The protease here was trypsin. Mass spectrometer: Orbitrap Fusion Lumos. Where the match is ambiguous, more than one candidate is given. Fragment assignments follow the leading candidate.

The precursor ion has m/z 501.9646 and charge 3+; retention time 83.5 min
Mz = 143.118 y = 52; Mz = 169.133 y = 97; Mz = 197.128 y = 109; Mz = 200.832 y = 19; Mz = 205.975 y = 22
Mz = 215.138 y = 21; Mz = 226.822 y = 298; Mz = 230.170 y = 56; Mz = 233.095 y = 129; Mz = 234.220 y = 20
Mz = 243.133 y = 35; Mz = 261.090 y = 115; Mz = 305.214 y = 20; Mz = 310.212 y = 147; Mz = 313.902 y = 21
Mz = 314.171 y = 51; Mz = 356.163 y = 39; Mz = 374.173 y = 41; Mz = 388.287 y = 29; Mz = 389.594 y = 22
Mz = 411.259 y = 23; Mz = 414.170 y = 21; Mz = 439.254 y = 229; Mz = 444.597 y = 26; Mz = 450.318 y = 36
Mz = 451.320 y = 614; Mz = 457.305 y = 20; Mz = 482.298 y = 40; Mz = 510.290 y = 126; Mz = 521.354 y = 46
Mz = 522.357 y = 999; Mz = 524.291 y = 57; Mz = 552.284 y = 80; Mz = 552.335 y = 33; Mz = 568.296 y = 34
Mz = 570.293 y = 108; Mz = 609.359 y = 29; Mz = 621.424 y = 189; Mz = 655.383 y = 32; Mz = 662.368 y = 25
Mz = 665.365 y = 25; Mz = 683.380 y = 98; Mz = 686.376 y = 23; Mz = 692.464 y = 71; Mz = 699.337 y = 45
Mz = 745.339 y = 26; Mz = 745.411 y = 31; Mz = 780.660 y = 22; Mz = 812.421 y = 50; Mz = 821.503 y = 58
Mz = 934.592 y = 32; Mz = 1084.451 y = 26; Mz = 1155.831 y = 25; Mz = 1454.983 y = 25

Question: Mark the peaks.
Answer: {"169.13": "internal PV-CO", "197.13": "internal PV", "215.14": "internal LE-CO", "233.10": "a2", "243.13": "internal LE", "261.09": "b2", "305.21": "whole tag", "310.21": "internal LPV", "314.17": "internal LEA", "356.16": "b3-H2O", "374.17": "b3", "411.26": "y5++", "439.25": "internal PVLE", "451.32": "y1", "510.29": "internal PVLEA", "522.36": "y2", "552.28": "b5-H2O", "570.29": "b5", "609.36": "internal PVLEAV", "621.42": "y3", "655.38": "a6", "665.37": "b6-H2O", "683.38": "b6", "692.46": "y4", "812.42": "b7", "821.50": "y5", "934.59": "y6"}

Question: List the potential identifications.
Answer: EMLPVLEAVAK[+304.2071] (99%)

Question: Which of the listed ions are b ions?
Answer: b2, b3, b5, b6 and b7.

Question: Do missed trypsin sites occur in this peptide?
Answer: No.

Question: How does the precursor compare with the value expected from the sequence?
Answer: Calculated m/z: 501.9640; error: +1.1 ppm.